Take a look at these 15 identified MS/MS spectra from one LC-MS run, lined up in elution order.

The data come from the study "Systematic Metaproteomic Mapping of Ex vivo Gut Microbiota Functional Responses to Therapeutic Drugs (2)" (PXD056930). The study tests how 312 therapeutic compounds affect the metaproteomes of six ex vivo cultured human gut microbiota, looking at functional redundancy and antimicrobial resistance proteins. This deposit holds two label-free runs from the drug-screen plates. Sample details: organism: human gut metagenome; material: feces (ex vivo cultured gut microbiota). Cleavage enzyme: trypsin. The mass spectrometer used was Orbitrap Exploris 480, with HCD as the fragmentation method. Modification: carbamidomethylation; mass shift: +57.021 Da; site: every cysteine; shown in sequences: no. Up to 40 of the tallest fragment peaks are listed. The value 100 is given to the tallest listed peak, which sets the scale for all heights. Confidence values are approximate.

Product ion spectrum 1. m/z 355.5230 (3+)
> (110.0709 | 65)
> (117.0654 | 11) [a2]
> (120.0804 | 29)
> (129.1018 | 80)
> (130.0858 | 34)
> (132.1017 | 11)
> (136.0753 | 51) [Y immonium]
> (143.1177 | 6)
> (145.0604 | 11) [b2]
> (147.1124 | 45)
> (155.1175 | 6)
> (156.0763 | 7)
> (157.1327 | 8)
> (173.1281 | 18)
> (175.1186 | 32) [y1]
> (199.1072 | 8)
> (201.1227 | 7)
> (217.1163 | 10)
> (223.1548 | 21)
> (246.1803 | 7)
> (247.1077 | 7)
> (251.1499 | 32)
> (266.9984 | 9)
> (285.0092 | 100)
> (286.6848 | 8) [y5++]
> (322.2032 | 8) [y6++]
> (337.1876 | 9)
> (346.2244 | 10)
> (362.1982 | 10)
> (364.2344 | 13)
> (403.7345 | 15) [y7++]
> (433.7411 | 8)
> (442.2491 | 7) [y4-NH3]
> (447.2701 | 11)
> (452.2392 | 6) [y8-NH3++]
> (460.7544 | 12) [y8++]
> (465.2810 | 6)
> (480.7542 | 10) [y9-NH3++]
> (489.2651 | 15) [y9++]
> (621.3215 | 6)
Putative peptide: SGNYALAGRR [firm, 99%]
Formula: C44H73N17O14
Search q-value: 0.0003

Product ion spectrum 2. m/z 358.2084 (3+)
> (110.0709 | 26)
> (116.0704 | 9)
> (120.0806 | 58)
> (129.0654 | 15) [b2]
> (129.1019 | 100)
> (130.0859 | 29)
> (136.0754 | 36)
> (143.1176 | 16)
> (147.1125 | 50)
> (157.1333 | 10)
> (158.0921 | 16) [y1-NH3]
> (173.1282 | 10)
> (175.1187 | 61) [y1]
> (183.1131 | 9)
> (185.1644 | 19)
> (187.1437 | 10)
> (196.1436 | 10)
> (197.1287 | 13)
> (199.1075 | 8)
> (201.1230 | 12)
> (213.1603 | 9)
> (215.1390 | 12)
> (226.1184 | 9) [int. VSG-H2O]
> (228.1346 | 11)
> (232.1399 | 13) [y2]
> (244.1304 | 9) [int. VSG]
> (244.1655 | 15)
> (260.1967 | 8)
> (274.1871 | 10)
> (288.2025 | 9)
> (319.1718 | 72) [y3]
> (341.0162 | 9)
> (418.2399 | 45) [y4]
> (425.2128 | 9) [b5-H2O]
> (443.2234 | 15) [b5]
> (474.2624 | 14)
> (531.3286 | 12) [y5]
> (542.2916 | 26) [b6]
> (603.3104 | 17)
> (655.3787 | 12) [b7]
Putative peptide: GADKAVLVSGR [firm, 99%]
Formula: C45H81N15O15
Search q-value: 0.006

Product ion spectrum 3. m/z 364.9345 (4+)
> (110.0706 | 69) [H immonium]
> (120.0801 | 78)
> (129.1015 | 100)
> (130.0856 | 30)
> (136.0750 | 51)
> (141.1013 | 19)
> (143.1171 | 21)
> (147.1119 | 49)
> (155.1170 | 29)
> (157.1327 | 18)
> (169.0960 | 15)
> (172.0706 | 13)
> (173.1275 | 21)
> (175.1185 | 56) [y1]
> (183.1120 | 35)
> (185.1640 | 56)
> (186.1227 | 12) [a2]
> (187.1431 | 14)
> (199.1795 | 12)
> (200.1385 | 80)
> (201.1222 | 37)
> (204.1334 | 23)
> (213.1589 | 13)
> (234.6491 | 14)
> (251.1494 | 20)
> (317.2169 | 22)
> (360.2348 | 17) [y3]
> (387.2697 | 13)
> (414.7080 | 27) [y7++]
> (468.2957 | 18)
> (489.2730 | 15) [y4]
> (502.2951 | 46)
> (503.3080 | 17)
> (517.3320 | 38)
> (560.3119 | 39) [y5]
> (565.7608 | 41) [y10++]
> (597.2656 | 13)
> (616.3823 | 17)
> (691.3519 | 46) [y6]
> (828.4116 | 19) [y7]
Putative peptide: VNIGNMHMAEGKR [firm, 99%]
Formula: C59H101N21O18S2
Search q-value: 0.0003

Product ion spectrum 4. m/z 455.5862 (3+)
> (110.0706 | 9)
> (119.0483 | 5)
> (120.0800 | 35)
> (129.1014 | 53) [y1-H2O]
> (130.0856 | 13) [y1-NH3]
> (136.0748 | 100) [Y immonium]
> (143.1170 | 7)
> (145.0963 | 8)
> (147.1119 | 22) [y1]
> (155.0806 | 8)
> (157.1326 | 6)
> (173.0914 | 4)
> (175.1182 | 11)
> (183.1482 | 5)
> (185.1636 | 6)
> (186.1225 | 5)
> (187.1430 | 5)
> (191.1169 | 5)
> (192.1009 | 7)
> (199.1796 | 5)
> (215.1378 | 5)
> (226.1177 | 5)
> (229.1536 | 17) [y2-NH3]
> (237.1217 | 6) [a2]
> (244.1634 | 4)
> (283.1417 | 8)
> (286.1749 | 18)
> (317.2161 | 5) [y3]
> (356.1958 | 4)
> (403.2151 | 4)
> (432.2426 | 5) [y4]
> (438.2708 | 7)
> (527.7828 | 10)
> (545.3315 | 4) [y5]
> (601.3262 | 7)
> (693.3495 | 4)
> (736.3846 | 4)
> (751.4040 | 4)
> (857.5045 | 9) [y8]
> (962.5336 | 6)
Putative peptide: YTDKAQLLDAVK [good, 90%]
Formula: C61H101N15O20
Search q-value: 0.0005

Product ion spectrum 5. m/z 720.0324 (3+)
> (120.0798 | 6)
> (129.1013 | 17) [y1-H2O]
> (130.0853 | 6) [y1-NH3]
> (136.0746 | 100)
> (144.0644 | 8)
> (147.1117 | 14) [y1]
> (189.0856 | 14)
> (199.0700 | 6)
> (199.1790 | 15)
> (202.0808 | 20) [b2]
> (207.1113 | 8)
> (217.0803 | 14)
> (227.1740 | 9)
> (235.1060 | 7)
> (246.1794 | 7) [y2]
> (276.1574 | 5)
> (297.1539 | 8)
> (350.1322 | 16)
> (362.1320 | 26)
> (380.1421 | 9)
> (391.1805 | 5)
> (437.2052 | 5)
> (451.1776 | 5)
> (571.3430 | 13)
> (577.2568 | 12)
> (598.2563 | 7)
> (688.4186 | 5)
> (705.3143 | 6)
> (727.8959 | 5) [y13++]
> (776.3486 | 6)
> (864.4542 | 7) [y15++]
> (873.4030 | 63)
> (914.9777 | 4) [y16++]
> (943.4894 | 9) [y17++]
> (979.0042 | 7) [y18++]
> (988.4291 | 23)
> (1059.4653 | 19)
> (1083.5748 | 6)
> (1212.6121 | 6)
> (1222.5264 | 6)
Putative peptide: SNAGTCINQRPIVEVGESVK [good, 90%]
Formula: C89H152N28O32S
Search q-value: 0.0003

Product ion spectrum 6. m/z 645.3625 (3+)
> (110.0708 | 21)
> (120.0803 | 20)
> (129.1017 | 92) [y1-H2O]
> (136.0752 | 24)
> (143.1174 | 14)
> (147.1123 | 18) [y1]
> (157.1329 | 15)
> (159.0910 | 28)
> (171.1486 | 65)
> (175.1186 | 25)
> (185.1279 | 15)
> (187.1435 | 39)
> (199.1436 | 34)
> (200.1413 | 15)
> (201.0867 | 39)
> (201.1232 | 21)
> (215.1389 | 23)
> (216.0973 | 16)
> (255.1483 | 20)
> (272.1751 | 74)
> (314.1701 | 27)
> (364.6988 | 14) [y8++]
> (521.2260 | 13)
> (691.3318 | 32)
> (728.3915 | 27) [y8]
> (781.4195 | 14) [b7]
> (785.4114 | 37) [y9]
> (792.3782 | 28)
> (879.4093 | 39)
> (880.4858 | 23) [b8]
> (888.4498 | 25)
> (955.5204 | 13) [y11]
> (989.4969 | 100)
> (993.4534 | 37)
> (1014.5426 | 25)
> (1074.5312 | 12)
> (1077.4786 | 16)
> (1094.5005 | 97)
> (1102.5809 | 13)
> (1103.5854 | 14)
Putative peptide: EKPQVAQVVAVGPGGVVDGK [good, 90%]
Formula: C85H144N24O27
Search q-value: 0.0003

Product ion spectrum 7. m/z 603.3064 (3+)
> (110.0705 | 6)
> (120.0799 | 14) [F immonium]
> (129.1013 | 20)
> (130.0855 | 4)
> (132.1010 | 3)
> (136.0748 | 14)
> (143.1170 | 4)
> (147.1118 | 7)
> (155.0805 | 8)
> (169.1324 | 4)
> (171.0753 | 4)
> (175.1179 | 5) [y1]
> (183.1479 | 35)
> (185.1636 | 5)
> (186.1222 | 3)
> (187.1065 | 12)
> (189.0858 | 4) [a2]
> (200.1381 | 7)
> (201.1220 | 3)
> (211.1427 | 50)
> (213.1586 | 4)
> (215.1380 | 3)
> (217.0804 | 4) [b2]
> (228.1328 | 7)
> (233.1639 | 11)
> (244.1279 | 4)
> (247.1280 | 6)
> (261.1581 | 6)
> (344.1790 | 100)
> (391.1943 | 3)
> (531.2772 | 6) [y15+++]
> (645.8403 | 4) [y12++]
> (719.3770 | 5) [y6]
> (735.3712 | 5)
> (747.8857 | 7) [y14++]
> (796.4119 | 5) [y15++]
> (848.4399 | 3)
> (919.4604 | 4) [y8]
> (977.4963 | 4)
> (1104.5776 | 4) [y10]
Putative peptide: TDPGFSVGKAEDKMGIR [good, 90%]
Formula: C77H126N22O26S
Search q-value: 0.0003

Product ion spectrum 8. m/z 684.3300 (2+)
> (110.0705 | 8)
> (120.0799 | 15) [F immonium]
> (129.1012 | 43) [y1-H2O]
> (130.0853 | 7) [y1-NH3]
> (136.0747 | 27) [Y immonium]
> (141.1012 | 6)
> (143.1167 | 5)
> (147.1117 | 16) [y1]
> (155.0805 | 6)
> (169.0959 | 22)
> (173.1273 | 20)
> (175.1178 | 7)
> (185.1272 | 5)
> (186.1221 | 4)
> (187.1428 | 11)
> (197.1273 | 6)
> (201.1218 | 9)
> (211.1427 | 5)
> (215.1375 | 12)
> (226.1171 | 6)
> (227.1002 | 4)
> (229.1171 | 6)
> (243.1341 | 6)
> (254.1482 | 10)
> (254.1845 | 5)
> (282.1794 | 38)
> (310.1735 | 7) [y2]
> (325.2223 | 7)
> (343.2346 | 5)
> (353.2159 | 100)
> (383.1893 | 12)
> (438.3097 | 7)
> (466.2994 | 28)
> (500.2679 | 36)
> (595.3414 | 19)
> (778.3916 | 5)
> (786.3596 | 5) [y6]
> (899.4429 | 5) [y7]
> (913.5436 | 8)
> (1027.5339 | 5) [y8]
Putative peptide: (-17.03)-QNDKIEAFEYK [firm, 99%]
Formula: C62H90N14O21
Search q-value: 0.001

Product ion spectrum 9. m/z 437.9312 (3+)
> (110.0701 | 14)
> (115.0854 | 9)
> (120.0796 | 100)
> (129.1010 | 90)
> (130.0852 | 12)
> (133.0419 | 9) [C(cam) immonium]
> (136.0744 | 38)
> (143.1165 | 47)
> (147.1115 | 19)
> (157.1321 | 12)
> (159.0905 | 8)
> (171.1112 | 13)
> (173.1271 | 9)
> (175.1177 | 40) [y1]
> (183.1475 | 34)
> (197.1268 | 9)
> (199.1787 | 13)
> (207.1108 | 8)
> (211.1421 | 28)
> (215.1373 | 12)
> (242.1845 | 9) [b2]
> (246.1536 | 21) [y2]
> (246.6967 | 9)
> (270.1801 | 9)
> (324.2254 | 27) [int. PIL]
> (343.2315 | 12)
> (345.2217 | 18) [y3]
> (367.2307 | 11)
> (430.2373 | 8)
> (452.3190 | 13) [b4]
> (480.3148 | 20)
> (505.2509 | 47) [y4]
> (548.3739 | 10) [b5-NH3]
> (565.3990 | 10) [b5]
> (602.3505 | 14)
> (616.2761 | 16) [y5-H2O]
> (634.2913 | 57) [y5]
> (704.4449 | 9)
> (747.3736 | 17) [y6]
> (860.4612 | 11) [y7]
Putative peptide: LKPILIECVAR [firm, 99%]
Formula: C59H106N16O15S
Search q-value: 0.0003

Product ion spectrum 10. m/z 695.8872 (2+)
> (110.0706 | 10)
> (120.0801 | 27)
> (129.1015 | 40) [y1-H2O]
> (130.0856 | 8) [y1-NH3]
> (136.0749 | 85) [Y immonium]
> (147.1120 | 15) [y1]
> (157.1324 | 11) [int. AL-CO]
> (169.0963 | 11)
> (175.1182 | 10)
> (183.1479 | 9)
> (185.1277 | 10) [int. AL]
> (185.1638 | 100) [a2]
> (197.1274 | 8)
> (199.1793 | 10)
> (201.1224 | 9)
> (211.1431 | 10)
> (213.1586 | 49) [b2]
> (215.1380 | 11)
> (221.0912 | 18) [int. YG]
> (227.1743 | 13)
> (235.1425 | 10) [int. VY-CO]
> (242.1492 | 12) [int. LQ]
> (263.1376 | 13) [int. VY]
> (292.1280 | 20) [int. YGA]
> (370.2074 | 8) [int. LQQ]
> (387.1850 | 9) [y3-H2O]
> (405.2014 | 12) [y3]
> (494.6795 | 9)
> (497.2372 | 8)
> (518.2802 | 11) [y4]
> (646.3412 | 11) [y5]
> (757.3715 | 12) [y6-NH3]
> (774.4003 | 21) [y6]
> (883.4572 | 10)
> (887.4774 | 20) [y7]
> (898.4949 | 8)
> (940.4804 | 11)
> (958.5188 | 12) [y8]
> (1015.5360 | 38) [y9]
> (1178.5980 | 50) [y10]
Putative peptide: IVYGALQQIEEK [good, 90%]
Formula: C63H103N15O20
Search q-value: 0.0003

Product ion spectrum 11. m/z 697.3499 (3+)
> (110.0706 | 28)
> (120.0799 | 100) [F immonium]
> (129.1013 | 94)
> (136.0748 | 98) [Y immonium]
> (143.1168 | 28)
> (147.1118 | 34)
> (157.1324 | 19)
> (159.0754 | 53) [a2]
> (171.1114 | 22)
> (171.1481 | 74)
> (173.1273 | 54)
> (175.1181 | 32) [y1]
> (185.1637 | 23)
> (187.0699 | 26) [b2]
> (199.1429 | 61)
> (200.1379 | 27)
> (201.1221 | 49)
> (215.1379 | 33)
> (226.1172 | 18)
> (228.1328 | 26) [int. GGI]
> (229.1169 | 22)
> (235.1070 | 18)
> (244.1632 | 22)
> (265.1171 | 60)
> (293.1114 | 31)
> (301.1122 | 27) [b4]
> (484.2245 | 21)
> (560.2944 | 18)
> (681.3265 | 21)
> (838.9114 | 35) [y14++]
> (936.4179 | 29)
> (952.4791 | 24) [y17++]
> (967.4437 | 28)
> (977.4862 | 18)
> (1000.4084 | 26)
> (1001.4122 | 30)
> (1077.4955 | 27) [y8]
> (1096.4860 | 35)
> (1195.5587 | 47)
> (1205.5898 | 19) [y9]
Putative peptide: DAGGITVDGVKFDADKYYR [good, 90%]
Formula: C93H140N24O31
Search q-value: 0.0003

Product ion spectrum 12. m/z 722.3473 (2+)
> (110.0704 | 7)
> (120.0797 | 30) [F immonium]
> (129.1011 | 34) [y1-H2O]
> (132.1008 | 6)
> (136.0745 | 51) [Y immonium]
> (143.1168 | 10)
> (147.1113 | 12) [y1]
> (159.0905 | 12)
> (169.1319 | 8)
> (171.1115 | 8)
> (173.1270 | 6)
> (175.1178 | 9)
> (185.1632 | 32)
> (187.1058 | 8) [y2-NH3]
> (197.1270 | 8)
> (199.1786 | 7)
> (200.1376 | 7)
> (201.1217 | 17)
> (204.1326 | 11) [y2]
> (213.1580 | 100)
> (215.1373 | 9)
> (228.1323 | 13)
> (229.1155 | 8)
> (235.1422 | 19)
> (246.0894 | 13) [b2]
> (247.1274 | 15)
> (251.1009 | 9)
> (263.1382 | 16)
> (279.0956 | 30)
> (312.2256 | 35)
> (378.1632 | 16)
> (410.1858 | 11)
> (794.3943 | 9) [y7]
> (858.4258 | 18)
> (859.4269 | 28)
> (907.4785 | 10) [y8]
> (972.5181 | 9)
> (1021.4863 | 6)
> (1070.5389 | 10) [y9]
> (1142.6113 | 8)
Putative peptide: MNQYLNFSLEGK [firm, 99%]
Formula: C64H98N16O20S
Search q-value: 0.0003

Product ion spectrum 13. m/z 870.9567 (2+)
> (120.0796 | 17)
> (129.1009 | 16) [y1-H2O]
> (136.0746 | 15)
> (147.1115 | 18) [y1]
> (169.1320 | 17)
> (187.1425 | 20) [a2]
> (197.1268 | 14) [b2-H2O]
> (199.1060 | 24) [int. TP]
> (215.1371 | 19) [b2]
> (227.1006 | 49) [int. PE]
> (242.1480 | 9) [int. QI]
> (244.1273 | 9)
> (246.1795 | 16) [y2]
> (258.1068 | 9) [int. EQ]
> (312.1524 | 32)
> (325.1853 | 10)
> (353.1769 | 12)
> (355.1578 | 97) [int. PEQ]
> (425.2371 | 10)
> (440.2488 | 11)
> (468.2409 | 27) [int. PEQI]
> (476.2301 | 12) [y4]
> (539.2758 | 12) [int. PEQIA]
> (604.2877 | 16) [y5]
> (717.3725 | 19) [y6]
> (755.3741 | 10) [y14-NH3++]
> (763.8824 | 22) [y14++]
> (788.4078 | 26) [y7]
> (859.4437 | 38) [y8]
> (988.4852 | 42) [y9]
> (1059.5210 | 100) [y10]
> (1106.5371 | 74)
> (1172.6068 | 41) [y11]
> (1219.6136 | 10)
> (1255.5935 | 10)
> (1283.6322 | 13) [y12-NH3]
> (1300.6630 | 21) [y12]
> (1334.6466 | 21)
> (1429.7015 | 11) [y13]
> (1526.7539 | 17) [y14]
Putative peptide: LTPEQIAEAALQDDVK [firm, 99%]
Formula: C75H125N19O28
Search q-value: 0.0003

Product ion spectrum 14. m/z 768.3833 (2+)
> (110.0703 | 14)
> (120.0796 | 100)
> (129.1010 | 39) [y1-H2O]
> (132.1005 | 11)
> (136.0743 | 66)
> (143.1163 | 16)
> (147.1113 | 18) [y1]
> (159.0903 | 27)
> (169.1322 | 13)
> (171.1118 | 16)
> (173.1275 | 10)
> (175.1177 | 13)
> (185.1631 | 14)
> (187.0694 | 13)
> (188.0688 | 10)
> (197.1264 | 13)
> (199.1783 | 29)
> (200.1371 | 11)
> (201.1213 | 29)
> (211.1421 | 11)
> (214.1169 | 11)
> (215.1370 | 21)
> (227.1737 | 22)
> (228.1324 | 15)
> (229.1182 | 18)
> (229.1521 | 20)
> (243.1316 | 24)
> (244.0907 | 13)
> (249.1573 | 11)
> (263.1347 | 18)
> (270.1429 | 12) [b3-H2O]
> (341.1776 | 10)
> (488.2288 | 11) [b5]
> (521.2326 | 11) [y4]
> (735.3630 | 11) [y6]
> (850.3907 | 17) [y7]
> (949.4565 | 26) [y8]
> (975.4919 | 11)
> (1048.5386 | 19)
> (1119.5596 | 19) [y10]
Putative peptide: SSLEAVVDTLDQMK [firm, 99%]
Formula: C64H110N16O25S
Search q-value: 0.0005

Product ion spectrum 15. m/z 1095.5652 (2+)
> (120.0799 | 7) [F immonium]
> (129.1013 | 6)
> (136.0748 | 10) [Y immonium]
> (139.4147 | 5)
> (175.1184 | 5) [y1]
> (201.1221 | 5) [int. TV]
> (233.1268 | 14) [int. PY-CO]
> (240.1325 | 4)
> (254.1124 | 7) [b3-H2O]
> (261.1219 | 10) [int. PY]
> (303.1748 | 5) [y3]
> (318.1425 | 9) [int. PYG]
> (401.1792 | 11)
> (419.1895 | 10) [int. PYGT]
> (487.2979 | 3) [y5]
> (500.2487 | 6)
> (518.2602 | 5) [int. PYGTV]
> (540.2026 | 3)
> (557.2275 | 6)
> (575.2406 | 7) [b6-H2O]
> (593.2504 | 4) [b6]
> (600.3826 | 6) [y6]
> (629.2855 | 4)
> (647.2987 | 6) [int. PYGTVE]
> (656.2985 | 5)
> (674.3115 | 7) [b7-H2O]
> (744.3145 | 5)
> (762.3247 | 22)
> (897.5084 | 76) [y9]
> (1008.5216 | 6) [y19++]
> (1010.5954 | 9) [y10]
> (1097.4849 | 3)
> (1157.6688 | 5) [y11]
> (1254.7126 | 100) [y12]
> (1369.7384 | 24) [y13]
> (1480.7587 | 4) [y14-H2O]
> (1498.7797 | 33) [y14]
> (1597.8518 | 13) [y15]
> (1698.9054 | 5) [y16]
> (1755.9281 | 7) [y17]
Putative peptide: SSPYGTVEDPFIPAELALGAR [good, 90%]
Formula: C99H152N24O32
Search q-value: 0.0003